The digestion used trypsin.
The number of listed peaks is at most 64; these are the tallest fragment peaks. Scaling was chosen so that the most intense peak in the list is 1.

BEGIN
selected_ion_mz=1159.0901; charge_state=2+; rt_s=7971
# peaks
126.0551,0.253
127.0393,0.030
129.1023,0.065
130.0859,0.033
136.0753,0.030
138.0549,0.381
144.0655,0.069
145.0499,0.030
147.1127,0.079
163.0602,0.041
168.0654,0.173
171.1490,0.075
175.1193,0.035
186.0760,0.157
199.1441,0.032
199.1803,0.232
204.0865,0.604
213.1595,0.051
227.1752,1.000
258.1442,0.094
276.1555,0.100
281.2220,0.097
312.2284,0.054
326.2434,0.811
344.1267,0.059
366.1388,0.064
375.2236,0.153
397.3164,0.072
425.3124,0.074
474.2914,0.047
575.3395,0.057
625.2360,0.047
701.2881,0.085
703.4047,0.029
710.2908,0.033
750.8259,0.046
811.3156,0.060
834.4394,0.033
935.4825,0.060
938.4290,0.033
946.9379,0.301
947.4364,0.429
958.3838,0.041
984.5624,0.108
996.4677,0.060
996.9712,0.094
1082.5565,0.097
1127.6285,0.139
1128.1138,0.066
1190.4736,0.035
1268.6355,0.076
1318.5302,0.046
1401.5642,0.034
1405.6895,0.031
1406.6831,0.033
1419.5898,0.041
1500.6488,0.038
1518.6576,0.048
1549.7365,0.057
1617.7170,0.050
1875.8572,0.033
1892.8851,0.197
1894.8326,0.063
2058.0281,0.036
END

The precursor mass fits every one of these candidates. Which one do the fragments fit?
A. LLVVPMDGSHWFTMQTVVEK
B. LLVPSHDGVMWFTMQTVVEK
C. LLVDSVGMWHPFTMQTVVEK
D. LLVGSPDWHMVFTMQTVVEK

(A)
In terms of matched b and y ions, the counts are 17 for A, 13 for B, 12 for C and 12 for D.

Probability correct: 99%
Peaks accounted for: {"129.1023": "y1-H2O", "130.0859": "y1-NH3", "147.1127": "y1", "171.1490": "internal-VV-CO", "199.1441": "internal-VV", "199.1803": "a2", "213.1595": "internal-LV", "227.1752": "b2", "258.1442": "y2-H2O", "276.1555": "y2", "312.2284": "internal-LVV", "326.2434": "b3", "344.1267": "internal-PMD", "375.2236": "y3", "397.3164": "a4", "425.3124": "b4", "474.2914": "y4", "575.3395": "y5", "625.2360": "internal-PMDGSH", "703.4047": "y6", "834.4394": "y7", "935.4825": "y8", "938.4290": "y16-NH3++", "946.9379": "y16++", "947.4364": "y16++ isotope", "996.4677": "y17++", "996.9712": "y17++ isotope", "1082.5565": "y9", "1268.6355": "y10", "1405.6895": "y11", "1406.6831": "y11 isotope", "1549.7365": "y13"}